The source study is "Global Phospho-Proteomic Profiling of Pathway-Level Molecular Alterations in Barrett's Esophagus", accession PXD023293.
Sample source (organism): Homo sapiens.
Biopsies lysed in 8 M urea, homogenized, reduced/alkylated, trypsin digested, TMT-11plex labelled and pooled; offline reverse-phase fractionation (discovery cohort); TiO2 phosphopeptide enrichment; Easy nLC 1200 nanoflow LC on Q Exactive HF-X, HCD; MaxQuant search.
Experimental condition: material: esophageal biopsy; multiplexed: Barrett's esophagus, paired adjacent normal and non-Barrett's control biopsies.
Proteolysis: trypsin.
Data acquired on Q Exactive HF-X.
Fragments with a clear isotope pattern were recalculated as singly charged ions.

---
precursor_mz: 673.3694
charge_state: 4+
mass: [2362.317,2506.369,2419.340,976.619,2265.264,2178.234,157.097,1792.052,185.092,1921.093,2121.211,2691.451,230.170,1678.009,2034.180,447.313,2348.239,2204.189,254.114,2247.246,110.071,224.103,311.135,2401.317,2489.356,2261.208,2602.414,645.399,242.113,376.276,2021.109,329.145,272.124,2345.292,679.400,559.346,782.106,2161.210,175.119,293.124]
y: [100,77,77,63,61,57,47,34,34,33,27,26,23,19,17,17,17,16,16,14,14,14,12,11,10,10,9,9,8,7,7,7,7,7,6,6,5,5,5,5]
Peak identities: 2362.32: y17 | 2506.37: y19 | 2419.34: y18 | 976.62: y5 | 2265.26: y16 | 2178.23: y15 | 157.10: a2 | 1792.05: y11 | 185.09: b2 | 1921.09: y12 | 2121.21: y14 | 230.17: intact tag | 1678.01: y10 | 2034.18: y13 | 447.31: y2 | 254.11: b3-18 | 2247.25: y16-18 | 224.10: PSG-18 internal | 311.14: b4-18 | 2401.32: y18-18 | 2489.36: y19-17 | 242.11: PSG internal | 376.28: y1 | 329.15: b4 | 272.12: b3 | 2345.29: y17-17 | 2161.21: y15-17
Likeliest peptide: SPSGPSGSLENGTK[TMT6plex]ADGK[TMT6plex]DAK[TMT6plex] (confident)
Modifications: a TMT 6/10/11-plex tag on K14, a TMT 6/10/11-plex tag on K18 and a TMT 6/10/11-plex tag on K21
Molecular formula: C105[13C]12H195N28[15N]3O40
Calculated mass: 2689.4491 Da
Precursor error: -0.2 ppm
Explained intensity: 85%
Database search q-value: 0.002
Protein: Tripartite motif-containing protein 29 (TRIM29, Q14134)
Location: 21-41
Organism: Homo sapiens